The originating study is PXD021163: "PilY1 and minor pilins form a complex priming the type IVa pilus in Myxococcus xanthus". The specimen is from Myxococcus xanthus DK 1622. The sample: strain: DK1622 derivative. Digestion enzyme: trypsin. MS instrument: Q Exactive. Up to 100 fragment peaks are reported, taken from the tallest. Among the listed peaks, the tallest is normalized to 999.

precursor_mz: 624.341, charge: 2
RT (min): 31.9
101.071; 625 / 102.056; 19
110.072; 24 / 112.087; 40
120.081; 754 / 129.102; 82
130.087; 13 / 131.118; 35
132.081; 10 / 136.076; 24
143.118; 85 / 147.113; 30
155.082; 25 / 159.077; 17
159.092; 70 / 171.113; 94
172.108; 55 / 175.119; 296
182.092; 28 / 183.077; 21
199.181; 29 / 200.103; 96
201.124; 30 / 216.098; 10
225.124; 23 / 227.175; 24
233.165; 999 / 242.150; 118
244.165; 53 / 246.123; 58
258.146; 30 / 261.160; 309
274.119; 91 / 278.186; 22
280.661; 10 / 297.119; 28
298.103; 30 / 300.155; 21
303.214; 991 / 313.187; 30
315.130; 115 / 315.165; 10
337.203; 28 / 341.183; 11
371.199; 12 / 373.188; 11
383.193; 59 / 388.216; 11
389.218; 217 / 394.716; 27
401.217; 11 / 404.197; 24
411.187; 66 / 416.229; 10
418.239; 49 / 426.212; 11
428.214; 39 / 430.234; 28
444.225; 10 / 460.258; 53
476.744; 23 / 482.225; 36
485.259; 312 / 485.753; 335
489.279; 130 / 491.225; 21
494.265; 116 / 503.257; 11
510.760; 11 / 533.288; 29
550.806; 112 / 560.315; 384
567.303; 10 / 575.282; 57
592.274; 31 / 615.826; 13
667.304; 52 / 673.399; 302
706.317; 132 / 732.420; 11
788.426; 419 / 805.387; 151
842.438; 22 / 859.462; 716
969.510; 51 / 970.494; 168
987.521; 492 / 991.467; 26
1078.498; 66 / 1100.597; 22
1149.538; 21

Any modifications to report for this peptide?
Nope.

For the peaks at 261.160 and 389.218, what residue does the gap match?
The step is 128.058; glutamine (Q) has residue mass 128.059 and matches it.

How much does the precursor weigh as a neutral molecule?
From (m/z − 1.00728) × 2 we get 1246.667 Da.

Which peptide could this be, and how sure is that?
FLQADIAADKR [very strong]

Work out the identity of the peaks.
a2 at 233.17 | y2 at 303.21 | Imm-F at 120.08 | y8 at 859.46 | Imm-Q at 101.07 | y9 at 987.52 | y7 at 788.43 | y5 at 560.32 | y9-NH3^2+ at 485.75 | y9-H2O^2+ at 485.26 | b2 at 261.16 | y6 at 673.40 | y1 at 175.12 | b3 at 389.22 | y9-NH3 at 970.49 | y4 at 489.28 | int. LQ at 242.15 | y9^2+ at 494.27 | int. QAD at 315.13 | y10^2+ at 550.81 | int. QA at 200.10 | b5 at 575.28 | int. QA-CO at 172.11 | b4 at 460.26 | y9-H2O at 969.51 | y3 at 418.24 | Imm-R-NH3 at 112.09 | int. LQAD at 428.21 | int. LQA at 313.19 | y6^2+ at 337.20 | y8^2+ at 430.23 | y7^2+ at 394.72 | y8-NH3 at 842.44 | y10 at 1100.60 | int. ADI at 300.16 | p-NH3^2+ at 615.83 | y3-NH3 at 401.22 | y5^2+ at 280.66 | int. ADK at 315.17

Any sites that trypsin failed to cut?
Uncut after K10; total 1.